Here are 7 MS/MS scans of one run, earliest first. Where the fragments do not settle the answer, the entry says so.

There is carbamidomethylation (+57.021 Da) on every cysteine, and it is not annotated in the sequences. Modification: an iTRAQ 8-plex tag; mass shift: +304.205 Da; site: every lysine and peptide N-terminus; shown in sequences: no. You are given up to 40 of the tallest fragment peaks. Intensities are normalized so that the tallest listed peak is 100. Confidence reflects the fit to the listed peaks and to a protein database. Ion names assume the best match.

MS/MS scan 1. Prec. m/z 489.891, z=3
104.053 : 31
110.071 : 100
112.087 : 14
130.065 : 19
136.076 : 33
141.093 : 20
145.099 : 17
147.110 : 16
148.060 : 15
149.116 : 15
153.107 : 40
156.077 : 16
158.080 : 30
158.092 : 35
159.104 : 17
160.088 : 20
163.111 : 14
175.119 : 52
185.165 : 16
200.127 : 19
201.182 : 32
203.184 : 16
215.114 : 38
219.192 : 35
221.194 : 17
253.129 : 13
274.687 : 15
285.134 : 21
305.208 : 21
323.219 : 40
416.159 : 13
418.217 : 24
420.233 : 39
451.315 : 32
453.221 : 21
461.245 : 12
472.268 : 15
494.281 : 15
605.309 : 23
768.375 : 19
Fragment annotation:
- imm(M), 104.053
- imm(H), 110.071
- imm(Y), 136.076
- y1, 148.060
- cleaved tag, 305.208
- y3, 416.159
- b1, 420.233
- b5++, 453.221
- b3, 605.309
- b4, 768.375
Peptide: DGQYHFHME, very strong
Source protein: Putative xanthine dehydrogenase-like (C7M84_017828, A0A3R7LTW6)
Observed mass: 1466.651 Da
Peptide ends: one end was not made by the enzyme

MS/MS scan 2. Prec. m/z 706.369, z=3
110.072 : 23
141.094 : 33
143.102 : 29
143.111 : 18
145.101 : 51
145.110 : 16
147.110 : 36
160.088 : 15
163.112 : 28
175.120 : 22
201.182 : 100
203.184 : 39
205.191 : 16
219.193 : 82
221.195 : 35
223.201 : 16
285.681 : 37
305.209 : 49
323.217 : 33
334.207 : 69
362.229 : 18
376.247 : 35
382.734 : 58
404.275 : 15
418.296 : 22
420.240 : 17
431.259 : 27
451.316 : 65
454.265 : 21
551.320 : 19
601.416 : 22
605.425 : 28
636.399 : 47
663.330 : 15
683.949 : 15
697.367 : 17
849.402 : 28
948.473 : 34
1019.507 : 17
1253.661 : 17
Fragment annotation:
- cleaved tag, 305.209
- b1, 362.229
- y1, 451.316
- y3, 636.399
- b3, 663.330
- b5, 849.402
- b6, 948.473
- b7, 1019.507
Peptide: GWDEGVAQM(+15.99)SVGQK with an M+1 precursor, very strong
Source protein: peptidylprolyl isomerase (C7M84_024016, A0A3R7MHN6)
Observed mass: 2116.085 Da (M+1 peak)

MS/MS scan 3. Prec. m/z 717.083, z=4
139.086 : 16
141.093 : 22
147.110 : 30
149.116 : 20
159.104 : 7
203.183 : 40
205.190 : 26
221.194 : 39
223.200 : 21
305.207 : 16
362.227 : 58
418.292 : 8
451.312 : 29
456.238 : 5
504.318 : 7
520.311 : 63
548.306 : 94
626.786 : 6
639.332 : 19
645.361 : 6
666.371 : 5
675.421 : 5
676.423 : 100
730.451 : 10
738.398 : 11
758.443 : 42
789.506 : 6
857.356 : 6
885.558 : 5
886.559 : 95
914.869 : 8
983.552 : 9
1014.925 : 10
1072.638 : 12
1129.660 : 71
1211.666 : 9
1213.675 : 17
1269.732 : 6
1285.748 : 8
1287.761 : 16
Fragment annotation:
- b1, 362.227
- y10++, 626.786
- b3, 639.332
- b4, 738.398
- y13++, 857.356
- y14++, 914.869
- y16++, 1014.925
Peptide: GYNVVSLDDCWPEHERDEQGR, strong
Source protein: Alpha-galactosidase (C7M84_008819, A0A3R7M4M2)
Observed mass: 2864.303 Da
Peptide ends: one end was not made by the enzyme

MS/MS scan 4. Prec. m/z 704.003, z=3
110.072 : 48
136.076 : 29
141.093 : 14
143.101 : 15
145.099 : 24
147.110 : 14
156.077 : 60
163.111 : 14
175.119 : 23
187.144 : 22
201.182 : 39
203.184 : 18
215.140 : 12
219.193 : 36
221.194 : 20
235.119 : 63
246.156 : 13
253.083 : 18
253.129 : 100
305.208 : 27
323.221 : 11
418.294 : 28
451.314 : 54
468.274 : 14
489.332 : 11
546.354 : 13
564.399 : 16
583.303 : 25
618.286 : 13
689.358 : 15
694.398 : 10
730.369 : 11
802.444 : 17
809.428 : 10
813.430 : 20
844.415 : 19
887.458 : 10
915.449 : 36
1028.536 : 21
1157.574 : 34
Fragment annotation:
- imm(H), 110.072
- y1, 175.119
- y2, 246.156
- b1, 418.294
- b2, 489.332
- b3, 546.354
- y5, 618.286
Peptide: LAGPGMN(+0.98)FDFHQDEAR, weak or LAGPGMNFDFHQDEAR with an M+1 precursor, very weak
The extra dalton could be deamidation or an isotope peak.
Observed mass: 2108.987 Da

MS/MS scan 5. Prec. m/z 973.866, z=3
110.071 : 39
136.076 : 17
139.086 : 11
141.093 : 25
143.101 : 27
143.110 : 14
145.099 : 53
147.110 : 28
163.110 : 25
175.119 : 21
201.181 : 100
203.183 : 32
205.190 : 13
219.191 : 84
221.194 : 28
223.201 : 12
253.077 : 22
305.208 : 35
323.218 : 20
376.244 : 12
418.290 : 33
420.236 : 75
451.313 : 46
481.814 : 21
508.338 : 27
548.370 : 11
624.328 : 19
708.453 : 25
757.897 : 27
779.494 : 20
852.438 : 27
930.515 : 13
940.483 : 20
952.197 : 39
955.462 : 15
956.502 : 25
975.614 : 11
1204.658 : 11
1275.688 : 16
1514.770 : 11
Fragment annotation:
- imm(H), 110.071
- b1, 420.236
- y1, 451.313
- y2, 508.338
- b3, 624.328
- y4, 708.453
- b8++, 757.897
- y5, 779.494
- b5, 852.438
- b11++, 940.483
- precursor-CH4SO+++, 952.197
- y7-CH4SO, 975.614
Peptide: DGFIDKDDLHDM(+15.99)LASLGK with an M+1 precursor, very strong
Source protein: Putative myosin regulatory light chain 2 smooth muscle (C7M84_016912, A0A423SLL0)
Observed mass: 2918.576 Da (M+1 peak)

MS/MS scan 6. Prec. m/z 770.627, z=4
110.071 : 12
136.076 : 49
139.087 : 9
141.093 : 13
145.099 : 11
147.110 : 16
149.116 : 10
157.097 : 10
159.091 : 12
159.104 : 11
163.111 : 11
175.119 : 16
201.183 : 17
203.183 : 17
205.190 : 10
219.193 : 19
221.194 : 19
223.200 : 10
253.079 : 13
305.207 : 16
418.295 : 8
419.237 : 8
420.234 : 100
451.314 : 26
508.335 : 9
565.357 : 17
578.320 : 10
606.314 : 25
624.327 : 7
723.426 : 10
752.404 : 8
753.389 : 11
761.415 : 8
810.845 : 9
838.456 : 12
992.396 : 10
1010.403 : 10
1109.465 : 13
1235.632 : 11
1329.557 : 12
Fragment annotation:
- imm(Y), 136.076
- y1, 451.314
- y2, 508.335
- y3, 565.357
- y5, 723.426
- y6, 838.456
- b6-H2O, 992.396
- b6, 1010.403
- b7, 1109.465
- b9, 1329.557
Peptide: NNDCDSVYGIVGDGVVCIDGTGGK, strong
Source protein: chymotrypsin (chymotrypsin A, O18487)
Observed mass: 3078.479 Da
Peptide ends: one end was not made by the enzyme

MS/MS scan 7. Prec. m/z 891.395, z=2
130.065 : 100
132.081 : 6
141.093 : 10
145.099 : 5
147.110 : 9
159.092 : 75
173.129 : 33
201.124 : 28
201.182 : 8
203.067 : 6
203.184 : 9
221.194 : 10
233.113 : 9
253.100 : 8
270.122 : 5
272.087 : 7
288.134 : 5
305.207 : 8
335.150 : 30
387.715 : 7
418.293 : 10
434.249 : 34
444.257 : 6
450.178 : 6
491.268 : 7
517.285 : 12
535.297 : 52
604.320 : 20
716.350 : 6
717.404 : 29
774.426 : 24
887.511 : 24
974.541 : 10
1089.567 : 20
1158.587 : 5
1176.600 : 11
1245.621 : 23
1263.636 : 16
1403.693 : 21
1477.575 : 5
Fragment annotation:
- y2, 335.150
- b1, 418.293
- y3, 450.178
Peptide: LCTFFDEN(+0.98)DCR, very weak or LCTFFDENDCR with an M+1 precursor, very weak
The extra dalton could be deamidation or an isotope peak.
Observed mass: 1780.775 Da

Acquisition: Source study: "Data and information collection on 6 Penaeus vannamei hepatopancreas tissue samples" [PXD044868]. Sample from Penaeus vannamei. Sample conditions: material: hepatopancreas; treatment: white spot syndrome virus infection; time: 12 h post infection. Proteins were digested with trypsin. Instrument | Q Exactive HF.